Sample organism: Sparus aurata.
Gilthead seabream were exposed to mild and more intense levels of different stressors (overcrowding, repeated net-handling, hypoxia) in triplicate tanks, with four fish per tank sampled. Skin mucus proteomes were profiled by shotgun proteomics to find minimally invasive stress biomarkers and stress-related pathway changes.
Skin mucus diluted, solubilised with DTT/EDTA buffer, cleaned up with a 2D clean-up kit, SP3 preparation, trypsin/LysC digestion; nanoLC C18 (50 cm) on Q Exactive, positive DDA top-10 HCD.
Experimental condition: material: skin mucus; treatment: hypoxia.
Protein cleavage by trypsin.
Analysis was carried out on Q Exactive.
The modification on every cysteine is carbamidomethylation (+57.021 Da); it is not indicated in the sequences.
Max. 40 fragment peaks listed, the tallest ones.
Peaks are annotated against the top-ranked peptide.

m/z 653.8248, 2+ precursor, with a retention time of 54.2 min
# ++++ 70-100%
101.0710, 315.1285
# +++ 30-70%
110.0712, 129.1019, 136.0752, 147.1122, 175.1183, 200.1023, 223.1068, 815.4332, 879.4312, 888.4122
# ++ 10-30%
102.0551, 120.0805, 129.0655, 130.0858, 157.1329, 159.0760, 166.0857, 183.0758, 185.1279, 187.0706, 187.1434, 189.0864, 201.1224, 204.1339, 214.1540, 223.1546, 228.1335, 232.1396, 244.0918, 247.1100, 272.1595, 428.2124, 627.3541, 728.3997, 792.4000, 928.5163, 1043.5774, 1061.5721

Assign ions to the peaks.
imm Q at 101.0710, a2 at 159.0760, y1 at 175.1183, b2 at 187.0706, b3 at 315.1285, b4 at 428.2124, y5-CH4SO at 627.3541, y6-CH4SO at 728.3997, y6 at 792.4000, y7-CH4SO at 815.4332, y7 at 879.4312, y8-CH4SO at 928.5163

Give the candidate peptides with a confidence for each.
ADQISTQQLM(ox)R
Probability correct: 99%